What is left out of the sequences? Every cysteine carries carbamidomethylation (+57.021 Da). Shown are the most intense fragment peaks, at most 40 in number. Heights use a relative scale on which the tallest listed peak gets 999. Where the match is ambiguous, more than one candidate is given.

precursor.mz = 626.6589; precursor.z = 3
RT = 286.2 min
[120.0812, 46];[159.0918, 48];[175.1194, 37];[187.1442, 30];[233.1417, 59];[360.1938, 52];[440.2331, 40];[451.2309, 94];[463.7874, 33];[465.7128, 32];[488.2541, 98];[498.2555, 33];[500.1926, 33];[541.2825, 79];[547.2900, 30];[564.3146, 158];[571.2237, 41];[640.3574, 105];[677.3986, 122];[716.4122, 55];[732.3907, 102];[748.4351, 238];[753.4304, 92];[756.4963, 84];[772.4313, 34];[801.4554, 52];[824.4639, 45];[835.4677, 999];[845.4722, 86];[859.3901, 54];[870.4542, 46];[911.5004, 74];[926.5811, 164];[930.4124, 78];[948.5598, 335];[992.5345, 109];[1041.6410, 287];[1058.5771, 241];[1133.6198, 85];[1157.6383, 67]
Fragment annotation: 175.1194 = y1 +R, 451.2309 = y3 +FE, 564.3146 = y4 +L, 677.3986 = y5 +L, 748.4351 = y6 +A, 835.4677 = y7 +S, 948.5598 = y8 +L, 1133.6198 = y10 +NA, 360.1938 = b3 +M[+15.9949]LV, 488.2541 = b5 +AG, 859.3901 = b8 +PCN, 930.4124 = b9 +A, 547.2900 = y4-NH3, 120.0812 = Imm-F
Likeliest peptide: M[+15.9949]LVAGPCNALSALLFER (0.99)
Calculated mass: 1876.9539 Da | Error: +0.5 ppm | Neutral mass: 1876.955 Da | Order taken from the database: M1-V3, A4-G5, P6-C7, F15-E16

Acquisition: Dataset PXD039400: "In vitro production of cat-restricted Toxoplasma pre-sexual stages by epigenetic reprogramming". Organisms in this study: Homo sapiens and Toxoplasma gondii RH. The proteins were cleaved with trypsin. Instrument for these spectra: Q Exactive HF.